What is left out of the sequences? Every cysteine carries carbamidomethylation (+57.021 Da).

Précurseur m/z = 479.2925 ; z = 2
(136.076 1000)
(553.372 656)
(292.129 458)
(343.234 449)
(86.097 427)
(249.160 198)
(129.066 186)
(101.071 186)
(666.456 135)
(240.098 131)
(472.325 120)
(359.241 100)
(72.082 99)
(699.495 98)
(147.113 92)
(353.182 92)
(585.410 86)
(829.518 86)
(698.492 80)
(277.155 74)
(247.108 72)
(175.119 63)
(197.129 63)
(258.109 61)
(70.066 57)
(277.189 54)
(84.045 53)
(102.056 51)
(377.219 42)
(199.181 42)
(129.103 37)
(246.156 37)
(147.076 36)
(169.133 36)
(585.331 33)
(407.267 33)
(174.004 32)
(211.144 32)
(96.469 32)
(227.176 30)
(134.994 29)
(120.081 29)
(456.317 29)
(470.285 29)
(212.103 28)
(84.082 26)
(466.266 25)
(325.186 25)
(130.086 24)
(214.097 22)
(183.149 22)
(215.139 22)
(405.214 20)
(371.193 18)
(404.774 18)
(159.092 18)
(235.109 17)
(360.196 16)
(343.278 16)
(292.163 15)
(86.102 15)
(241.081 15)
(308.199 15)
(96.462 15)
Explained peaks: 70.07 [immonium P], 72.08 [immonium V], 84.08 [immonium K-NH3], 86.10 [immonium L/I], 101.07 [a2], 129.07 [b2], 129.10 [y1-H2O], 130.09 [y1-NH3], 136.08 [immonium Y], 147.11 [y1], 169.13 [int. PV-CO], 183.15 [int. LP-CO], 197.13 [int. PV], 211.14 [int. LP], 235.11 [int. AY], 249.16 [int. YL-CO], 277.16 [int. YL], 277.19 [y5^2+], 292.13 [b3], 308.20 [int. PLP], 343.23 [y3], 377.22 [a4], 405.21 [b4], 407.27 [int. PLPV], 456.32 [y4], 470.29 [precursor-H2O^2+], 553.37 [y5], 666.46 [y6], 829.52 [y7]
Rank 1: GAYLPLPVK
Conf.: almost certain
Formula: C47H76N10O11 | Mass error: +1.0 ppm | Share of listed intensity explained: 74% | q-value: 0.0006 | From protein: glucuronosyltransferase (WBGene00091933, A0A2A6CZ85) | Residues: 2841-2849 | Protein's organism: Pristionchus pacificus | Order not fixed by the main ion series: G1-A2, P7-V8

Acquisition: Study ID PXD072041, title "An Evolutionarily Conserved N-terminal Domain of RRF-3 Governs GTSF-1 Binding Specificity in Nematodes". Species in the dataset: Caenorhabditis briggsae and Pristionchus pacificus. Experimental condition: material: whole animals (gravid adults); genotype: wild type; treatment: IgG control (rabbit IgG); time: adult; extract: immunoprecipitation. Enzyme: trypsin. Measured on Q Exactive Plus (HCD).